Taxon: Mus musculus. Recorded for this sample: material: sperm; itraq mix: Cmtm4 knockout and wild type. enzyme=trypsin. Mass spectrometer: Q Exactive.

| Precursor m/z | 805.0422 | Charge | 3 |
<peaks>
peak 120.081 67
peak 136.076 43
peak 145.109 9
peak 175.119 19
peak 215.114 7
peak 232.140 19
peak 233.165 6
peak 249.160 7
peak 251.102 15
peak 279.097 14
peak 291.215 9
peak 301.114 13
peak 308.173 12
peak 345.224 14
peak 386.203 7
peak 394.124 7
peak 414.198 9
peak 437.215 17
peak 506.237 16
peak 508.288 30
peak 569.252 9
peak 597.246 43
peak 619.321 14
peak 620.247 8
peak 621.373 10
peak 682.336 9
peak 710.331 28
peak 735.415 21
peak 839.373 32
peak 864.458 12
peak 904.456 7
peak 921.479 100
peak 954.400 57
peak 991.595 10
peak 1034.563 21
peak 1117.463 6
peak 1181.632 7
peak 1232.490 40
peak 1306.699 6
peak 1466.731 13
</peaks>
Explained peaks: 175.12 y1+ +R, 232.14 y2+ +G, 345.22 y3+ +L, 508.29 y4+ +Y, 621.37 y5+ +I, 735.42 y6+ +N, 864.46 y7+ +E, 921.48 y8+ +G, 1034.56 y9+ +I, 1181.63 y10+ +F, 308.17 b1+ +[iTRAQ4plex]-Y, 437.22 b2+ +E, 597.25 b3+ +C[Carbamidomethyl], 710.33 b4+ +L, 839.37 b5+ +E, 954.40 b6+ +D, 1117.46 b7+ +Y, 1232.49 b8+ +D, 215.11 y2-NH3+, 904.46 y8-NH3+, 569.25 a3+, 682.34 a4+, 251.10 internal DY-CO, 279.10 internal DY, 301.11 internal GEN, 394.12 internal DYD, 414.20 internal IGEN, 120.08 F immonium, 136.08 Y immonium, 145.11 intact tag
Candidate: [iTRAQ4plex]-YEC[Carbamidomethyl]LEDYDFIGENIYLGR
Est. probability: 99%
Mods: an iTRAQ 4-plex tag on the N-terminus and carbamidomethylation on C3
Monoisotopic mass: 2412.1066 Da
Error: -0.7 ppm
Matched intensity: 88%
Bonds covered: 17 of 17
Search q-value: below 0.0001
From protein: GLIPR1-like protein 1 (Glipr1l1, Q9DAG6)
Organism: Mus musculus
Neutral mass: 2412.105 Da
Residues whose order the peaks leave open: none